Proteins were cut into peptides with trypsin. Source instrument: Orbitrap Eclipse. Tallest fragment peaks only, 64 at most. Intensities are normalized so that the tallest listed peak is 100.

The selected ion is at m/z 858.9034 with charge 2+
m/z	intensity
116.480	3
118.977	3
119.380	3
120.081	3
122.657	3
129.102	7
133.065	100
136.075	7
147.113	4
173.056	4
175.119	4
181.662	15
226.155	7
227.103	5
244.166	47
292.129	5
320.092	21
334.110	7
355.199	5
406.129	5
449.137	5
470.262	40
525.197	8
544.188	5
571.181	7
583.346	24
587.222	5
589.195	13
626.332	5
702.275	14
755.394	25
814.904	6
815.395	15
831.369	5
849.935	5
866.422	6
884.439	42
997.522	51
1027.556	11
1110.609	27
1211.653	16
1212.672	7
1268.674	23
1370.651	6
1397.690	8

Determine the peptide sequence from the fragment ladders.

The neutral mass is 1715.792 Da for the 2+ precursor at m/z 858.9034.

In the y series, reading runs from the C-terminus and begins at water plus a proton (19.018):
y1 147.113: +128.095 = K
y2 244.166: +97.053 = P
y4 470.262: +226.096 = a gap consistent with E + P
y5 583.346: +113.084 = L/I
y7 755.394: +172.048 = a gap consistent with D + G
y8 884.439: +129.045 = E
y9 997.522: +113.083 = L/I
y10 1110.609: +113.087 = L/I
y11 1211.653: +101.044 = T
y12 1268.674: +57.021 = G
Gap between the last y ion and the whole peptide (MH+): 448.13 = residues left unassigned

b fragments, read from the N-terminus, starting with one proton (1.007):
b2 173.056: +172.049 = a gap consistent with D + G
b3 320.092: +147.036 = M(+15.99)
b4 449.137: +129.045 = E

These steps get as far as [172.049 Da]M[Oxidation]EGTLLE[172.048 Da]L[226.096 Da]PK, leaving the gaps open. Each L may be isoleucine.

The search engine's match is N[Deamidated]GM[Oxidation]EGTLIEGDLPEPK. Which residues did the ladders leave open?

172.049 Da is N[Deamidated]G, whose residues add up to 172.048.
172.048 Da is GD, whose residues add up to 172.048.
226.096 Da is PE, whose residues add up to 226.095.
Peptide mass: 1715.792 Da (calculated).

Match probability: 0.98
Peak identities: {"y9": 997.522, "y2": 244.166, "y8": 884.439, "y4": 470.262, "y10": 1110.609, "y7": 755.394, "y5": 583.346, "y12": 1268.674, "b3": 320.092, "y11": 1211.653, "b7-H2O": 702.275, "b6-H2O": 589.195, "int. GM[Oxidation]E": 334.110, "y2-H2O": 226.155, "y1-H2O": 129.102, "y8-H2O": 866.422, "y3-H2O": 355.199, "y12-NH3^2+": 626.332, "int. PE": 227.103, "b4": 449.137, "y1": 147.113, "b2": 173.056}